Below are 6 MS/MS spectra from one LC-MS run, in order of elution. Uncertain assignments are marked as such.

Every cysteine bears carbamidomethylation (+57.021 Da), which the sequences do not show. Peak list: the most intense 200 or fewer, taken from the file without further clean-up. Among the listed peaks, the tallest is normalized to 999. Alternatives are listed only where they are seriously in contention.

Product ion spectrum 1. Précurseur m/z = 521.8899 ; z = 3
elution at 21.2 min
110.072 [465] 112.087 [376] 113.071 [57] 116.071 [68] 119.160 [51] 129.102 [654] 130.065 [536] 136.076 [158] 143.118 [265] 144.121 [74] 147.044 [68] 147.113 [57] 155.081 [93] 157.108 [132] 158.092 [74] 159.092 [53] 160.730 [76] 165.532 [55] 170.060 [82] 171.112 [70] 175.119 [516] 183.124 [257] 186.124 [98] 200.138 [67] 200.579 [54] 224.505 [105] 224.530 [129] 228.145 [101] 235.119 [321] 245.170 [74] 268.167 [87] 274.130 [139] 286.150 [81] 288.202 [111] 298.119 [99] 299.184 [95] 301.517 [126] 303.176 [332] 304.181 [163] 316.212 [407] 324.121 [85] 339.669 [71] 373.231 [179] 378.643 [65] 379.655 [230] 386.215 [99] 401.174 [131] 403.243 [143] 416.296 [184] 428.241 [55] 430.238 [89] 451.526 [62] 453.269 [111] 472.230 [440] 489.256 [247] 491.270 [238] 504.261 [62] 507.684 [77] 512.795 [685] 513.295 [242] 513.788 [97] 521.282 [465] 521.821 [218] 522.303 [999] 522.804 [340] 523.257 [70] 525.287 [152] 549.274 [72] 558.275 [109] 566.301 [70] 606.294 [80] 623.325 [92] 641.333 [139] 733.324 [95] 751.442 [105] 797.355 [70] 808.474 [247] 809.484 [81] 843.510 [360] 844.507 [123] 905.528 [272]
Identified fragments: nothing assigned
Sequences that fit: unidentified

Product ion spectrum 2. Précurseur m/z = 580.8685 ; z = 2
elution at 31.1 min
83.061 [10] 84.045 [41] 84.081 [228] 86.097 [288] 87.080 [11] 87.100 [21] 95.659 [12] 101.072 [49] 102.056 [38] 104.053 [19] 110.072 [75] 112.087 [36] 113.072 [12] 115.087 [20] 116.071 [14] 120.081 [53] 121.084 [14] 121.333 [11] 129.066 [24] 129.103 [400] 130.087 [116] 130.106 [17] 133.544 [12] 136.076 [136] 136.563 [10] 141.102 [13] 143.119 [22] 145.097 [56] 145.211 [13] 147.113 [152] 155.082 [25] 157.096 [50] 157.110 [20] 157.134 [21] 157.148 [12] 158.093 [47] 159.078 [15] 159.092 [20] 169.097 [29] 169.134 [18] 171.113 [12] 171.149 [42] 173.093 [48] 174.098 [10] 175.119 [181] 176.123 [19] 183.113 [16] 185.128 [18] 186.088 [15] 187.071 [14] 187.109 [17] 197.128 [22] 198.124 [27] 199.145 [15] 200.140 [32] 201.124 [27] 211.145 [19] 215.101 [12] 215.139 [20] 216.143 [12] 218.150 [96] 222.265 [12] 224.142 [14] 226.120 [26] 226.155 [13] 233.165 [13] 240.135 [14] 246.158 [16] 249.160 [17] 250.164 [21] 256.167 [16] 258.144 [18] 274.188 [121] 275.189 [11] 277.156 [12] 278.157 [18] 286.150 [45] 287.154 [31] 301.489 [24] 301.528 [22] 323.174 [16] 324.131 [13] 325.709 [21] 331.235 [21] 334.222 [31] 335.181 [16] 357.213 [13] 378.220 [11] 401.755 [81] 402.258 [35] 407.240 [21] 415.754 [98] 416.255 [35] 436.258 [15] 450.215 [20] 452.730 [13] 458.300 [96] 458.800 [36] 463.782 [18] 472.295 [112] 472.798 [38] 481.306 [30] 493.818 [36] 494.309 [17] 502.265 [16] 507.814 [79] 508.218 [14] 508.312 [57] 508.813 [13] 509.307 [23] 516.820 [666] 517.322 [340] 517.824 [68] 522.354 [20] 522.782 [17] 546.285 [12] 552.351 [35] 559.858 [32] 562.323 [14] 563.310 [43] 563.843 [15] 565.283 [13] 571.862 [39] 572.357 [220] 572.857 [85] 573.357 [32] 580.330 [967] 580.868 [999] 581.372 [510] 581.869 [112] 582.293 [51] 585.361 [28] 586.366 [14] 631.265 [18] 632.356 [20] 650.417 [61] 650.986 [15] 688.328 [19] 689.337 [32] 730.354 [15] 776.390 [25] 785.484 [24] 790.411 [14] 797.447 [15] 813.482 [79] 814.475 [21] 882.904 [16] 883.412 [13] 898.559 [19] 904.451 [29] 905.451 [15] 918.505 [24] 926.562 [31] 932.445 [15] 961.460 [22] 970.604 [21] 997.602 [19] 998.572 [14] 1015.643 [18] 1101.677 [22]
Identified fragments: {"147.113": "y1 +K", "218.150": "y2 +A", "331.235": "y3 +L", "334.222": "b5++", "415.754": "b6++ +Y", "472.295": "b7++ +L", "507.814": "b8++ +A", "129.103": "y1-H2O", "130.087": "y1-NH3", "200.140": "y2-H2O", "201.124": "y2-NH3", "522.354": "b4-NH3", "650.417": "b5-NH3", "325.709": "b5-NH3++", "407.240": "b6-NH3++", "926.562": "b7-NH3", "463.782": "b7-NH3++", "997.602": "b8-NH3", "571.862": "precursor-H2O++", "572.357": "precursor-NH3++", "580.868": "precursor++", "84.045": "immonium Q-NH3", "84.081": "immonium K-NH3", "86.097": "immonium L/I", "101.072": "immonium Q", "112.087": "immonium R-NH3", "136.076": "immonium Y", "87.100": "immonium L/I 13C", "130.106": "y1-H2O 13C", "416.255": "b6++ 13C", "472.798": "b7++ 13C", "508.312": "b8++ 13C", "508.813": "b8++ 13C2", "572.857": "precursor-NH3++ 13C", "573.357": "precursor-NH3++ 13C2", "581.372": "precursor++ 13C", "581.869": "precursor++ 13C2"}
Sequences that fit:
* RRLLQYLAK - 55%

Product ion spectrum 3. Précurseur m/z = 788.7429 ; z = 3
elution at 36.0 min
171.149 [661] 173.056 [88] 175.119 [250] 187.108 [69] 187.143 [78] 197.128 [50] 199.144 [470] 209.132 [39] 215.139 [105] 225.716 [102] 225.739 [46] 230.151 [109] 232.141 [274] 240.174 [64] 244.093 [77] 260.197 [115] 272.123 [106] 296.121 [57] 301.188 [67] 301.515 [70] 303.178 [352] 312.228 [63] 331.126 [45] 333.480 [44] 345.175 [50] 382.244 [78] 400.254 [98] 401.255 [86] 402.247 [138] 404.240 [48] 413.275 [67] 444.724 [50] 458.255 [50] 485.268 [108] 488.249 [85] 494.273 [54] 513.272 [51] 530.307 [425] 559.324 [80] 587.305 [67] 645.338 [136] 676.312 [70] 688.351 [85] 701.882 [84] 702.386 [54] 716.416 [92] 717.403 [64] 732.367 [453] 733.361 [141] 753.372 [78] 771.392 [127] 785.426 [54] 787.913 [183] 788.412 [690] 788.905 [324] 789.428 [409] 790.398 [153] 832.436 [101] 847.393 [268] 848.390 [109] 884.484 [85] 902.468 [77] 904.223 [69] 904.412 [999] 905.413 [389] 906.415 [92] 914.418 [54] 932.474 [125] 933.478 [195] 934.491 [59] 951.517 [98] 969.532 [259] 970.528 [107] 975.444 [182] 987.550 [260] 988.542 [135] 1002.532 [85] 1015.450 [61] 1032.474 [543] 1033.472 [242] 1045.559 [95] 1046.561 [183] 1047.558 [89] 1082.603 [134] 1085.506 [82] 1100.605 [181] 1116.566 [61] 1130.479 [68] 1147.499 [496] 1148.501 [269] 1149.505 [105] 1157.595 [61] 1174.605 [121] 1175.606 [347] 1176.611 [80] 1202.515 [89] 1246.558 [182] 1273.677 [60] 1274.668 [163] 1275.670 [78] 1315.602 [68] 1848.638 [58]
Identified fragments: nothing assigned
Sequences that fit: not identified
Several fragments fit a peptide of similar m/z: ATKVELTDAAGTLAGR [z=2] - y1 175.119, y2 232.141, b3 301.188, y3 303.178, b4 400.254, y10 932.474, y11 1045.559, y12 1174.605, y13 1273.677

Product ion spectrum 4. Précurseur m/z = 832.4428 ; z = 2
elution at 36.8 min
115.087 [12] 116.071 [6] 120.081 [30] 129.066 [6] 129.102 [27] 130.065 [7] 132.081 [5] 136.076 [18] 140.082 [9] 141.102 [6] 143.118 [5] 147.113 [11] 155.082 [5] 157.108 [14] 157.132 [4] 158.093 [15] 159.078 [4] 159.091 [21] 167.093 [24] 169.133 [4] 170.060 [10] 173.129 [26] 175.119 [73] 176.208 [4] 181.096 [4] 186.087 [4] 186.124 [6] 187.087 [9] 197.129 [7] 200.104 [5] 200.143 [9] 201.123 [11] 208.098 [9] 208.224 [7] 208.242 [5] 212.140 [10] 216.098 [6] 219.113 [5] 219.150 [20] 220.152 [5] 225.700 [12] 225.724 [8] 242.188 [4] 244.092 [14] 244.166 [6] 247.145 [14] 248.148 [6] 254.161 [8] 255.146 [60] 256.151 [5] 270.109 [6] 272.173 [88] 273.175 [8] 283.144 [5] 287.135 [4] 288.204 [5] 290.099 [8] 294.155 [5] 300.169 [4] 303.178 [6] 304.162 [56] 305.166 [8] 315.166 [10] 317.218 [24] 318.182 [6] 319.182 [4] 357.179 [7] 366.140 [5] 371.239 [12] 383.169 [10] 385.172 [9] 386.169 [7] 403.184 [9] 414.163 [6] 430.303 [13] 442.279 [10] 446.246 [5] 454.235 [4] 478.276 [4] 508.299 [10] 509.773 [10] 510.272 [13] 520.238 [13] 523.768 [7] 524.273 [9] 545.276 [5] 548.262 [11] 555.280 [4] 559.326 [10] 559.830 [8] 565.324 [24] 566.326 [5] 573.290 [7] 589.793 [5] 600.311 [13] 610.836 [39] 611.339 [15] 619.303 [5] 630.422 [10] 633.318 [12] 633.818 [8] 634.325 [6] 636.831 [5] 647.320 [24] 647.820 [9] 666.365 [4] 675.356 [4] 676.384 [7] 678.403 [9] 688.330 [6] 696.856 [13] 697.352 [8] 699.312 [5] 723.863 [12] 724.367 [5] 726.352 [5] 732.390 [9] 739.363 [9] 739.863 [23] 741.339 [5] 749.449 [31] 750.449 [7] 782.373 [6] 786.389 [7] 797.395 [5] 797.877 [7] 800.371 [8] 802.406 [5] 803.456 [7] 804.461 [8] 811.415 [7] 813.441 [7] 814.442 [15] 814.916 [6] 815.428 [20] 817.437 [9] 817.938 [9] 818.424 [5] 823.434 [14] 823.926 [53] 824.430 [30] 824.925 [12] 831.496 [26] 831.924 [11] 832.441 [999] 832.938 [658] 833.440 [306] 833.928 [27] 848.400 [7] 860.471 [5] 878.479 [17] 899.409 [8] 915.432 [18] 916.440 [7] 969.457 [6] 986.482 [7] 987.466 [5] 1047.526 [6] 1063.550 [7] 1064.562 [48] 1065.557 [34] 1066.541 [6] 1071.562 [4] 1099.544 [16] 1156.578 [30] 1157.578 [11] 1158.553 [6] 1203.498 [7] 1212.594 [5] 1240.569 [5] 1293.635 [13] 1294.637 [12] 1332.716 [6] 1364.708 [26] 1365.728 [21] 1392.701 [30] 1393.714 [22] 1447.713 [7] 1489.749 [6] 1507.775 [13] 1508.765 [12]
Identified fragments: {"175.119": "y1 +R", "272.173": "y2 +P", "371.239": "y3 +V", "508.299": "y4 +H", "565.324": "y5 +G", "678.403": "y6 +I", "749.449": "y7 +A", "878.479": "y8 +E", "1064.562": "y9 +W", "610.836": "y10++ +R", "675.356": "y11++ +E", "201.123": "b2 +SI", "315.166": "b3 +N", "600.311": "b5 +ER", "786.389": "b6 +W", "915.432": "b7 +E", "1099.544": "b9 +AI", "1156.578": "b10 +G", "1293.635": "b11 +H", "647.320": "b11++", "1392.701": "b12 +V", "696.856": "b12++", "1489.749": "b13 +P", "157.108": "y1-H2O", "158.093": "y1-NH3", "254.161": "y2-H2O", "255.146": "y2-NH3", "860.471": "y8-H2O", "1047.526": "y9-NH3", "524.273": "y9-NH3++", "723.863": "y12-NH3++", "173.129": "a2", "1071.562": "a9", "1364.708": "a12", "823.434": "precursor-H2O++", "823.926": "precursor-NH3++", "832.441": "precursor++", "169.133": "int VP-CO", "197.129": "int VP", "216.098": "int NE-CO", "244.092": "int NE", "294.155": "int GHV", "357.179": "int INE", "159.091": "immonium W", "256.151": "y2-NH3 13C", "273.175": "y2 13C", "566.326": "y5 13C", "611.339": "y10++ 13C", "647.820": "b11++ 13C", "697.352": "b12++ 13C", "724.367": "y12-NH3++ 13C", "750.449": "y7 13C", "824.430": "precursor-NH3++ 13C", "824.925": "precursor-NH3++ 13C2", "832.938": "precursor++ 13C", "833.440": "precursor++ 13C2", "916.440": "b7 13C", "1065.557": "y9 13C", "1157.578": "b10 13C", "1294.637": "b11 13C", "1393.714": "b12 13C"}
Sequences that fit:
* SINERWEAIGHVPR - 50%
* SLNERWEAIGHVPR - 50%
The I/L forms fit the peaks equally well.

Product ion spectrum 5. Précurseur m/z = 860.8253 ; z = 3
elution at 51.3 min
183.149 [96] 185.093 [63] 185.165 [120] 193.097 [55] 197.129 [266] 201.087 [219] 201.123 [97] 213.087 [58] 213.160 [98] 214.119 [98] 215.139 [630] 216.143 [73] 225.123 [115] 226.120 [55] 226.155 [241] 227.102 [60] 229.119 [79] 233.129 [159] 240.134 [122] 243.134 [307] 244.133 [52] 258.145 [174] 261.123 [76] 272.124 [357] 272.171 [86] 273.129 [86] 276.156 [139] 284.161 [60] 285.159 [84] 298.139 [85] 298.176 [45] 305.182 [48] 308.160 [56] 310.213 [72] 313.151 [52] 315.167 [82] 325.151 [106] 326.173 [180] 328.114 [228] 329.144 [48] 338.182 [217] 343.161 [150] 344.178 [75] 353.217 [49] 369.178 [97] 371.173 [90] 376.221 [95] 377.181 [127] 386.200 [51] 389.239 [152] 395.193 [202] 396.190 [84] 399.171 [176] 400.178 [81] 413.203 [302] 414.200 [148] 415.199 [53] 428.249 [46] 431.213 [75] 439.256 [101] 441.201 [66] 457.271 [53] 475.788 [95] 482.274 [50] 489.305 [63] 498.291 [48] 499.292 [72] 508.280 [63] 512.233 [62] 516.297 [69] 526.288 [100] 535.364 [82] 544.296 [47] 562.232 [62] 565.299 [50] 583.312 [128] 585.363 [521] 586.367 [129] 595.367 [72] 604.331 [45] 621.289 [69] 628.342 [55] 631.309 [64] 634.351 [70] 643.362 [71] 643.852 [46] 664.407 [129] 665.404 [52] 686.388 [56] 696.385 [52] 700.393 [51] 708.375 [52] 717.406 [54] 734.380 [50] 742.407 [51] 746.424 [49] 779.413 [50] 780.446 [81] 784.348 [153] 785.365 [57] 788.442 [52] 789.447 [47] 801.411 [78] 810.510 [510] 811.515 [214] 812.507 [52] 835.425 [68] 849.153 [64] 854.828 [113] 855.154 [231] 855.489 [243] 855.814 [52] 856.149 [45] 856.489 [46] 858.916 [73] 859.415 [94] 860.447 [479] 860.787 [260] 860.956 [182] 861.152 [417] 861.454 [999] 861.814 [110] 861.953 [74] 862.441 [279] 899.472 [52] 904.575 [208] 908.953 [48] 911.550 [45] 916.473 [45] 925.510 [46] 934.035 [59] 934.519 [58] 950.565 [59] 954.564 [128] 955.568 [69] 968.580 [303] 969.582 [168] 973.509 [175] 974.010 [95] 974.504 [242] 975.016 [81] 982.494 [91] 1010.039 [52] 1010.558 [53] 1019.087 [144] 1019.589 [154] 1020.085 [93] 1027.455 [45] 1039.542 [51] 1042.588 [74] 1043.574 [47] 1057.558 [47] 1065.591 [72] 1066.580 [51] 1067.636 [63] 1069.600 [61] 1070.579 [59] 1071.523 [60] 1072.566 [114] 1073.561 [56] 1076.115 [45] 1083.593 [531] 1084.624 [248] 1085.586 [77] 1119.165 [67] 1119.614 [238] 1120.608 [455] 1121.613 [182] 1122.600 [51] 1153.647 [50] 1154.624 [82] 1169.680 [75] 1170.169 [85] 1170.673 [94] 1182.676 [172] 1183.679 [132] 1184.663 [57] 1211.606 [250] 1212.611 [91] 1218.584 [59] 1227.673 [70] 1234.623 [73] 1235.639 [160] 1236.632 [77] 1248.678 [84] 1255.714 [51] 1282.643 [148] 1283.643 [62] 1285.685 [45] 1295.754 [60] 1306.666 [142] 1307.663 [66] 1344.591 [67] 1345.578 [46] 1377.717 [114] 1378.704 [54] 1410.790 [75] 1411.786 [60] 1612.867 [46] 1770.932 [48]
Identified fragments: {"276.156": "y2 +EK", "389.239": "y3 +L", "585.363": "y5 +PV", "810.510": "y7 +PK", "911.550": "y8 +T", "968.580": "y9 +G", "1182.676": "y11 +VD", "1295.754": "y12 +L", "1410.790": "y13 +D", "934.035": "y17++", "1019.087": "y19++ +GL", "1169.680": "y22++ +TSL", "243.134": "b2 +EL", "344.178": "b3 +T", "431.213": "b4 +S", "544.296": "b5 +L", "1042.588": "b10", "643.362": "b12++ +KD", "1612.867": "b15 +LVD", "1770.932": "b17 +GT", "258.145": "y2-H2O", "950.565": "y9-H2O", "475.788": "y9-H2O++", "1065.591": "y10-H2O", "1066.580": "y10-NH3", "225.123": "b2-H2O", "326.173": "b3-H2O", "413.203": "b4-H2O", "526.288": "b5-H2O", "583.312": "b6-H2O", "1153.647": "b11-NH3", "634.351": "b12-H2O++", "925.510": "b18-H2O++", "215.139": "a2", "854.828": "precursor-H2O+++", "855.154": "precursor-NH3+++", "272.124": "int VDG", "310.213": "int PVL", "315.167": "int AKD", "428.249": "int GLKE", "439.256": "int PVLE", "535.364": "int PKPVL", "664.407": "int PKPVLE", "216.143": "a2 13C", "273.129": "int VDG 13C", "586.367": "y5 13C", "665.404": "int PKPVLE 13C", "811.515": "y7 13C", "855.489": "precursor-NH3+++ 13C", "969.582": "y9 13C", "1019.589": "y19++ 13C", "1020.085": "y19++ 13C2", "1183.679": "y11 13C", "1411.786": "y13 13C"}
Sequences that fit:
* ELTSLGLKEAKDLVDGTPKPVLEK - 99%
Molecular formula: C115H198N28O38
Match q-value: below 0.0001
From protein: Large ribosomal subunit protein bL12 (rplL, A0ABY6I9Y2)
Location: 81-104
Order not shown by the fragments: E1-L2, G6-L7, K8-A10, V14-D15, P18-K19, P20-V21, E23-K24

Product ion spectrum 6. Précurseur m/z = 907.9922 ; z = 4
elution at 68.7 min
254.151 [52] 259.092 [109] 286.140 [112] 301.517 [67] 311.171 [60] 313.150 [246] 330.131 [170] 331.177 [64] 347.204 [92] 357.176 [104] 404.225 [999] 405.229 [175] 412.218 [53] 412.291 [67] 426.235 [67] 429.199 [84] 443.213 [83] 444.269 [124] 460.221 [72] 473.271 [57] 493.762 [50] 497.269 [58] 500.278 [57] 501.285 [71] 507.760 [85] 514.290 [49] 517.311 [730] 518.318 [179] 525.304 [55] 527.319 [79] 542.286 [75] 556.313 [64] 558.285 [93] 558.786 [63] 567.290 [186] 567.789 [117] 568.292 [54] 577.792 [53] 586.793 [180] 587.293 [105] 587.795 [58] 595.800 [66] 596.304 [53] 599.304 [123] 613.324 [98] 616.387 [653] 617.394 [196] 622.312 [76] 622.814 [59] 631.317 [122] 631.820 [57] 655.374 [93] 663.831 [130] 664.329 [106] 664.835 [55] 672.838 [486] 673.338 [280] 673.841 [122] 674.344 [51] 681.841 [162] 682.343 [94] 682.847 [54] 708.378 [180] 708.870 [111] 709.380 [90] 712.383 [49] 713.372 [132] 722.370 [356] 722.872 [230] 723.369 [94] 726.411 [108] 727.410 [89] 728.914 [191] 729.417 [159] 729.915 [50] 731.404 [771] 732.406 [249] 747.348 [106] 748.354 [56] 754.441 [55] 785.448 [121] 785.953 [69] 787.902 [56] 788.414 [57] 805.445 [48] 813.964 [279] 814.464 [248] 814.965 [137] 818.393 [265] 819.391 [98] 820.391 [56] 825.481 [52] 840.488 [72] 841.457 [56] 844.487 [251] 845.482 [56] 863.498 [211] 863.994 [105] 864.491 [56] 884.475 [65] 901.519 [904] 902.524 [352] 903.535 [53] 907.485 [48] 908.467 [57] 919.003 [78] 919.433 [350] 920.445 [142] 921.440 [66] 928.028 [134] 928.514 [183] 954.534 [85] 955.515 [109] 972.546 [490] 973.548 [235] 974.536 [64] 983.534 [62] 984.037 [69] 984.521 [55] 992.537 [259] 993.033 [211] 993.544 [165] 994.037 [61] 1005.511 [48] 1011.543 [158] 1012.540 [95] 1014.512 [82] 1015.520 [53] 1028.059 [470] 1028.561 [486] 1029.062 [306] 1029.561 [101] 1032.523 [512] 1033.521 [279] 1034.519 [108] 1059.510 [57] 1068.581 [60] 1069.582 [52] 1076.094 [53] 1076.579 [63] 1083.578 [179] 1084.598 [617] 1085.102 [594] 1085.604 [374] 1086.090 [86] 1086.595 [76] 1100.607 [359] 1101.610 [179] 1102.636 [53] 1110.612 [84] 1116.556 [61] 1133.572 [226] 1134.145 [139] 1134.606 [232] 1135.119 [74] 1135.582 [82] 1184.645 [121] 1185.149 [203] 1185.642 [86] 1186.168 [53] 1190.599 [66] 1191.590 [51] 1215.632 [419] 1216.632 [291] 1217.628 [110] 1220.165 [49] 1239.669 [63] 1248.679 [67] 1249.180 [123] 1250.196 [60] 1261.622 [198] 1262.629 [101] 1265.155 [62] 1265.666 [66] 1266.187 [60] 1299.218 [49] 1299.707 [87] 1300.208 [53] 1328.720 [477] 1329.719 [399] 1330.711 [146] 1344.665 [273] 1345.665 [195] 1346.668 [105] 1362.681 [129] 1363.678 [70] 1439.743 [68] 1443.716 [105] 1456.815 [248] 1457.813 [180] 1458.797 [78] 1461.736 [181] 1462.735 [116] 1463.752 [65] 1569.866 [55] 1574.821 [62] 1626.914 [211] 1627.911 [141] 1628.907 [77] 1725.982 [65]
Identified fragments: {"347.204": "y3 +TAR", "404.225": "y4 +G", "517.311": "y5 +L", "616.387": "y6 +V", "731.404": "y7 +D", "844.487": "y8 +L", "901.519": "y9 +G", "972.546": "y10 +A", "1100.607": "y11 +Q", "1215.632": "y12 +D", "1328.720": "y13 +L", "1456.815": "y14 +K", "728.914": "y14++", "785.448": "y15++ +L", "1626.914": "y16 +G", "813.964": "y16++", "1725.982": "y17 +V", "863.498": "y17++", "928.028": "y18++ +E", "992.537": "y19++ +E", "1028.059": "y20++ +A", "1084.598": "y21++ +I", "1134.145": "y22++ +V", "1184.645": "y23++ +T", "1220.165": "y24++ +A", "1248.679": "y25++ +G", "1299.218": "y26++ +T", "331.177": "b3 +KAM", "444.269": "b4 +L", "501.285": "b5 +G", "747.348": "b7 +DM", "818.393": "b8 +A", "919.433": "b9 +T", "460.221": "b9++", "1032.523": "b10 +L", "1133.572": "b11 +T", "567.290": "b11++", "1190.599": "b12 +G", "595.800": "b12++", "1261.622": "b13 +A", "631.317": "b13++", "1362.681": "b14 +T", "681.841": "b14++", "1461.736": "b15 +V", "1574.821": "b16 +I", "805.445": "b24+++", "1265.155": "b25++ +D", "500.278": "y5-NH3", "884.475": "y9-NH3", "954.534": "y10-H2O", "955.515": "y10-NH3", "1083.578": "y11-NH3", "542.286": "y11-NH3++", "919.003": "y18-H2O++", "983.534": "y19-H2O++", "1076.094": "y21-NH3++", "1239.669": "y25-H2O++", "1014.512": "b10-H2O", "507.760": "b10-H2O++", "1116.556": "b11-NH3", "558.285": "b11-H2O++", "586.793": "b12-H2O++", "622.312": "b13-H2O++", "1344.665": "b14-H2O", "672.838": "b14-H2O++", "1443.716": "b15-H2O", "722.370": "b15-H2O++", "259.092": "int EE", "286.140": "int LGD", "330.131": "int AEE", "357.176": "int LDQ", "412.291": "int GLKL", "429.199": "int AEEV", "443.213": "int IAEE", "405.229": "y4 13C", "518.318": "y5 13C", "558.786": "b11-H2O++ 13C", "567.789": "b11++ 13C", "568.292": "b11++ 13C2", "587.293": "b12-H2O++ 13C", "587.795": "b12-H2O++ 13C2", "596.304": "b12++ 13C", "617.394": "y6 13C", "622.814": "b13-H2O++ 13C", "631.820": "b13++ 13C", "673.338": "b14-H2O++ 13C", "673.841": "b14-H2O++ 13C2", "674.344": "b14-H2O++ 13C3", "682.343": "b14++ 13C", "682.847": "b14++ 13C2", "722.872": "b15-H2O++ 13C", "723.369": "b15-H2O++ 13C2", "729.417": "y14++ 13C", "729.915": "y14++ 13C2", "732.406": "y7 13C", "748.354": "b7 13C", "785.953": "y15++ 13C", "814.464": "y16++ 13C", "814.965": "y16++ 13C2", "819.391": "b8 13C", "820.391": "b8 13C2", "863.994": "y17++ 13C", "864.491": "y17++ 13C2", "902.524": "y9 13C", "903.535": "y9 13C2", "973.548": "y10 13C", "984.037": "y19-H2O++ 13C", "993.033": "y19++ 13C", "1015.520": "b10-H2O 13C", "1028.561": "y20++ 13C", "1029.062": "y20++ 13C2", "1029.561": "y20++ 13C3", "1033.521": "b10 13C", "1034.519": "b10 13C2", "1085.102": "y21++ 13C", "1085.604": "y21++ 13C2", "1101.610": "y11 13C", "1185.149": "y23++ 13C", "1185.642": "y23++ 13C2", "1216.632": "y12 13C", "1217.628": "y12 13C2", "1249.180": "y25++ 13C", "1262.629": "b13 13C", "1265.666": "b25++ 13C", "1329.719": "y13 13C", "1330.711": "y13 13C2", "1345.665": "b14-H2O 13C", "1346.668": "b14-H2O 13C2", "1363.678": "b14 13C", "1457.813": "y14 13C", "1462.735": "b15 13C", "1627.911": "y16 13C", "1628.907": "y16 13C2"}
Sequences that fit:
* KAMLGDMATLTGATVIAEEVGLKLDQAGLDVLGTAR - 99%
Molecular formula: C156H270N42O52S2
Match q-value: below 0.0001
From protein: Chaperonin GroEL (groL, A0ABY6IDB0)
Location: 286-321
Order not shown by the fragments: K1-M3, D6-M7, T34-R36

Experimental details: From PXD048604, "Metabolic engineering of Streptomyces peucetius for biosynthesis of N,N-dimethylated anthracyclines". Species of origin: Streptomyces peucetius subsp. caesius. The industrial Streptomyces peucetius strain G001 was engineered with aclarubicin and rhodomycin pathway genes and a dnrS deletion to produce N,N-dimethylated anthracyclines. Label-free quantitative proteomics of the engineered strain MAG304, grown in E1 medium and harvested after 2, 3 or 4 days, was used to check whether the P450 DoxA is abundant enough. Protease for the digest: trypsin. MS/MS on Q Exactive HF, fragmentation by HCD.